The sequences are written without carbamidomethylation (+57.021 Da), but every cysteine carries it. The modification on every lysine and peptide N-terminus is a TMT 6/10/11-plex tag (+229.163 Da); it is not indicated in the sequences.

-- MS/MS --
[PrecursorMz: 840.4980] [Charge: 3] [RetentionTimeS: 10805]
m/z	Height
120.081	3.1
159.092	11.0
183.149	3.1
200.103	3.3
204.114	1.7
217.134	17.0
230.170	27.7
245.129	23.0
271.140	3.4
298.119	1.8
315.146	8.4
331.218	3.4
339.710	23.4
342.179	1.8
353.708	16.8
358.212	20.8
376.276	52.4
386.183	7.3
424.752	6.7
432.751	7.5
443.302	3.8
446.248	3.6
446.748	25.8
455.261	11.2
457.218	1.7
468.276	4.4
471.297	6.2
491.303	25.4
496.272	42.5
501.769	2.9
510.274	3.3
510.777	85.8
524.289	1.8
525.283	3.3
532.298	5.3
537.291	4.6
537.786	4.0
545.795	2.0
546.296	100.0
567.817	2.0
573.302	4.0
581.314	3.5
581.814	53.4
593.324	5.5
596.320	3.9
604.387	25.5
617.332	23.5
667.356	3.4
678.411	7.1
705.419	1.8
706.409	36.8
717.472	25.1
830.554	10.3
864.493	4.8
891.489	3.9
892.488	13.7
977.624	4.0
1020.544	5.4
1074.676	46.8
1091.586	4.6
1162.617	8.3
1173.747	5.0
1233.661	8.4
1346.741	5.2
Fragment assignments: {"y1": 376.276, "y2": 491.303, "y3": 604.387, "y4": 717.472, "y5": 830.554, "y6": 977.624, "y7": 1074.676, "y8": 1173.747, "b2": 496.272, "b3": 593.324, "b4": 706.409, "b4 2+": 353.708, "b5": 892.488, "b5 2+": 446.748, "b6": 1020.544, "b6 2+": 510.777, "b7": 1091.586, "b7 2+": 546.296, "b8": 1162.617, "b8 2+": 581.814, "b9": 1233.661, "b9 2+": 617.332, "b10": 1346.741, "b6-H2O 2+": 501.769, "b7-H2O 2+": 537.291, "b7-NH3 2+": 537.786, "b8-NH3 2+": 573.302, "a1": 331.218, "a2": 468.276, "a4": 678.411, "a5": 864.493, "int. QA": 200.103, "int. PF-CO": 217.134, "int. PF": 245.129, "int. QAA": 271.140, "int. WQ": 315.146, "int. QAAA": 342.179, "int. PFL": 358.212, "int. WQA": 386.183, "int. WQAA": 457.218, "int. PFLL": 471.297, "int. PLWQ": 525.283, "int. PLWQA": 596.320, "int. PLWQAA": 667.356, "Imm-F": 120.081, "Imm-W": 159.092, "tag ion": 230.170}
Interpretation: EHPLWQAAAIVPFLLLDK
Assignment confidence: 99%
Modified residues: only the fixed ones; Elemental formula: C116[13C]8H193N25[15N]2O28; Monoisotopic mass: 2518.4717 Da; Error: +0.2 ppm; Explained intensity: 90%; Backbone bonds with an ion: 16 of 17

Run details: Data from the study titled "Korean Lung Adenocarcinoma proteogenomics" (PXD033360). The specimen is from Homo sapiens. Experimental condition: material: lung tissue; clinical group: never-smoker lung adenocarcinoma without EGFR or ALK alteration; extract: tryptic peptides, high-pH reversed-phase fraction, global proteome; fraction: 2. The digesting enzyme was trypsin. Acquisition: HCD on Q Exactive.